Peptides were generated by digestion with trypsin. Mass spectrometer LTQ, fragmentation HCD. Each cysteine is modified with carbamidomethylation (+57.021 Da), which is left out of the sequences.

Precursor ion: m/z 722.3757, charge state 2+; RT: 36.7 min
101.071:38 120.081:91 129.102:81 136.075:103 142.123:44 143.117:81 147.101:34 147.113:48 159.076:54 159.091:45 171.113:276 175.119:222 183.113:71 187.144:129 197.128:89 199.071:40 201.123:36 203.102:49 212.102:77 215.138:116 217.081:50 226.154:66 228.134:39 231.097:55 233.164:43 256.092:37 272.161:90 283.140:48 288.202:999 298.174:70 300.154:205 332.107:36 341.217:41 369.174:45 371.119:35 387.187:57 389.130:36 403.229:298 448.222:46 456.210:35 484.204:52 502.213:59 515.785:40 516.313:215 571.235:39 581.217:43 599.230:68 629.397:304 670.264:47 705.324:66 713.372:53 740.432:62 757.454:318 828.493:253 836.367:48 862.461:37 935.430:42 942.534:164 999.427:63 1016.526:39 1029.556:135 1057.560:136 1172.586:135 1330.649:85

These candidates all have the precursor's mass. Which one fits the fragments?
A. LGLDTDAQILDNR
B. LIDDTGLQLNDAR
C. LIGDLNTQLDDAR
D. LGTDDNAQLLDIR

Candidate D.

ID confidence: 99%
Identified fragments: imm Q 101.071; a2 143.117; internal-GT 159.076; b2 171.113; y1 175.119; internal-TD-H2O 199.071; internal-TD 217.081; b3 272.161; y2 288.202; internal-TDD 332.107; b4-H2O 369.174; b4 387.187; internal-GTDD 389.130; y3 403.229; b5-H2O 484.204; b5 502.213; y4 516.313; b6-NH3 599.230; y5 629.397; b7-NH3 670.264; precursor-H2O(2+) 713.372; y6-NH3 740.432; y6 757.454; y7 828.493; y8 942.534; y9 1057.560; y10 1172.586; y12 1330.649